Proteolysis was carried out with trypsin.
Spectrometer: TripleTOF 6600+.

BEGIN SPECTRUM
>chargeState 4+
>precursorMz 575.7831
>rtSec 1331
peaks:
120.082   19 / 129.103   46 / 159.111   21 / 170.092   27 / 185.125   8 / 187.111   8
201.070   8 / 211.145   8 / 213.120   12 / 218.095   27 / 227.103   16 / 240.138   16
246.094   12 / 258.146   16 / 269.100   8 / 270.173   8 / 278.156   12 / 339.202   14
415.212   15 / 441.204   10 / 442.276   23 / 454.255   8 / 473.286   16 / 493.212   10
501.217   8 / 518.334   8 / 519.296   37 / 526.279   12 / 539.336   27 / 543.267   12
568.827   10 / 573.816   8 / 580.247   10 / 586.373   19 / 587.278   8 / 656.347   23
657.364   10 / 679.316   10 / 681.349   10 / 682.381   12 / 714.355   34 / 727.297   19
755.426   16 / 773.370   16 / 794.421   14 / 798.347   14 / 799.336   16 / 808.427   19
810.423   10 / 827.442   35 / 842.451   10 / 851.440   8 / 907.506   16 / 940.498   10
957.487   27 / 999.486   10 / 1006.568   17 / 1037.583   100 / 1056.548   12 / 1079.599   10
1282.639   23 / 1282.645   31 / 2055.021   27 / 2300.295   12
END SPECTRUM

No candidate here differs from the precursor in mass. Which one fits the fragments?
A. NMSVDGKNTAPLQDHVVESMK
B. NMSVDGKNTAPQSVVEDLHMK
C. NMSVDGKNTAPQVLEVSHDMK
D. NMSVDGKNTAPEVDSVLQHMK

Select D (NMSVDGKNTAPEVDSVLQHMK).

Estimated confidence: 0.99
Assignments: 129.103 is y1-18, 218.095 is a2, 246.094 is b2, 278.156 is y2, 415.212 is y3, 501.217 is b10-17^2+, 543.267 is y4, 656.347 is y5, 755.426 is y6, 842.451 is y7, 957.487 is y8, 1056.548 is y9, 1282.645 is y11, 2055.021 is y19